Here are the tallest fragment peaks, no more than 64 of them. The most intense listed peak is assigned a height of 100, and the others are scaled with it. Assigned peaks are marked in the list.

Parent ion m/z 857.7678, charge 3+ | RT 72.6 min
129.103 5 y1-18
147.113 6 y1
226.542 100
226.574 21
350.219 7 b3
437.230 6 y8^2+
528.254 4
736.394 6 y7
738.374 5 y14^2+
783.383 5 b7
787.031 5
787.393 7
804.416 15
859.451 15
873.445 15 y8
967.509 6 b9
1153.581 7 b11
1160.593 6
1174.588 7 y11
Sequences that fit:
#1 VIHDNFGIAEGLMSTIHSTTATQK	90%
Mods: none | Formula: C111H179N31O37S | Monoisotopic mass: 2570.2799 Da | Error: +0.7 ppm | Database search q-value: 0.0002 | Order taken from the database: V1-H3, D4-G7, I8-A9, L12-M13, S14-I16, S18-Q23

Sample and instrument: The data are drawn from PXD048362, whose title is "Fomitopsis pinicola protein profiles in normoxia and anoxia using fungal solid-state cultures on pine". Organism: Fomitopsis pinicola. Digested with trypsin. The instrument in this experiment was Orbitrap Exploris 480.